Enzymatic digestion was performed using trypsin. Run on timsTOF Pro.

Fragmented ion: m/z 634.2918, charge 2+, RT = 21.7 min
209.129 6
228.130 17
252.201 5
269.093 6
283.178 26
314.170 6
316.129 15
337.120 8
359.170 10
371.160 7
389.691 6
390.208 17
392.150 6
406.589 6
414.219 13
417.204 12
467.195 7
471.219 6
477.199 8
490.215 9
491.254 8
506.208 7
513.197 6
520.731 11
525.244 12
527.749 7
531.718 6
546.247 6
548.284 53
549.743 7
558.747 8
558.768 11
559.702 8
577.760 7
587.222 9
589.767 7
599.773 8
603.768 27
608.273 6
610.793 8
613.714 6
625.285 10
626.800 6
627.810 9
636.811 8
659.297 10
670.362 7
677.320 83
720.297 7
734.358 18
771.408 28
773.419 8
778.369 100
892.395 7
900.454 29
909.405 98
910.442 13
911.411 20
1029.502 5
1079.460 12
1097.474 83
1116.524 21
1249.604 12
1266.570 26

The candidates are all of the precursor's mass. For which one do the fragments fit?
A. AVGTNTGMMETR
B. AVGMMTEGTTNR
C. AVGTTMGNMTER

B
b and y ions matched to peaks: 3 for A, 13 for B and 3 for C.

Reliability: confident, 99%
Matched peaks: y3+ +TNR = 390.21; y4+ +T = 491.25; y5+ +G = 548.28; y6+ +E = 677.32; y7+ +T = 778.37; y7++ = 389.69; y8+ +M = 909.41; y9++ +M = 520.73; y10+ +G = 1097.47; b3+ +AVG = 228.13; b4+ +M = 359.17; b5+ +M = 490.22; b7+ +TE = 720.30; y8-NH3+ = 892.40; y10-H2O+ = 1079.46; y11-H2O++ = 589.77; prec-H2O++ = 625.29